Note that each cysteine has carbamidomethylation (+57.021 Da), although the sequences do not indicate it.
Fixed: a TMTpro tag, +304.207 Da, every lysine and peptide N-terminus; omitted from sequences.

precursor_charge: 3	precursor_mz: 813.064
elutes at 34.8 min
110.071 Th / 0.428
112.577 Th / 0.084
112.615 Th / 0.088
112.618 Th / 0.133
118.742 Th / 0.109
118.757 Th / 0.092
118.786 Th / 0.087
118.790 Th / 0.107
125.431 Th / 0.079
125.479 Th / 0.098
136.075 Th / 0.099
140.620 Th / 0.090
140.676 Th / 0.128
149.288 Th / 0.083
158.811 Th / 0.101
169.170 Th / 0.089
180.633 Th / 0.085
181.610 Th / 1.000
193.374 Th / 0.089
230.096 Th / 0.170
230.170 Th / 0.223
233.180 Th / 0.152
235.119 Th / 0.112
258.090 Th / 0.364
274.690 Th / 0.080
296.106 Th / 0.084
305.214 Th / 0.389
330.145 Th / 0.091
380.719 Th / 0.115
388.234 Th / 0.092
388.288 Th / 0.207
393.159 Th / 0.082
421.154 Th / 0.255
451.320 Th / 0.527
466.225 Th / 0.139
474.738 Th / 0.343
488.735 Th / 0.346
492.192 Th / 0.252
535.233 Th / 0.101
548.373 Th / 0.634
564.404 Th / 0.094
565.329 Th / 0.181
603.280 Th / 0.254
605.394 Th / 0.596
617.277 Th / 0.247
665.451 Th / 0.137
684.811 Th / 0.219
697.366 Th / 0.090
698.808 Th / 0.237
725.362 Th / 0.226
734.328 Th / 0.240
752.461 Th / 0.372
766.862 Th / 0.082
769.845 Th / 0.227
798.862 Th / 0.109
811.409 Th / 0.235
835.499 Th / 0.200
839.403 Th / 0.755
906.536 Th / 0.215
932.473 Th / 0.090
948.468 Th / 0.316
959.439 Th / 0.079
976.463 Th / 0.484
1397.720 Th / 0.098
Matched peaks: 451.320 [y1], 548.373 [y2], 274.690 [y2(2+)], 605.394 [y3], 752.461 [y4], 565.329 [b2], 725.362 [b3], 839.403 [b4], 976.463 [b5], 488.735 [b5(2+)], 617.277 [b7(2+)], 698.808 [b8(2+)], 734.328 [b9(2+)], 769.845 [b10(2+)], 835.499 [y5-CH4SO], 906.536 [y6-CH4SO], 1397.720 [y10-CH4SO], 959.439 [b5-NH3], 697.366 [a3], 811.409 [a4], 948.468 [a5], 230.096 [PC-CO internal], 235.119 [HP internal], 258.090 [PC internal], 421.154 [PCY internal], 492.192 [PCYA internal], 110.071 [Imm-H], 136.075 [Imm-Y], 305.214 [whole tag]
Top candidate: PYCNHPCYAAM[Oxidation]FGPK, almost certain
Theoretical neutral mass: 2436.1674 Da
Explained intensity: 62%
Backbone bonds with an ion: 12 of 14
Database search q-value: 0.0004

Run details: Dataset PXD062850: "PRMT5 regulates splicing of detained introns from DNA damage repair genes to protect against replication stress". Organism of origin: Homo sapiens. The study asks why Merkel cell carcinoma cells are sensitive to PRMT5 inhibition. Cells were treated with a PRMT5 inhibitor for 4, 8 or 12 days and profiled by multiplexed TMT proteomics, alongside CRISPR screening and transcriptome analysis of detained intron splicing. The sample was digested using trypsin. The peptide ions were fragmented by HCD; the mass spectrometer was Orbitrap Eclipse.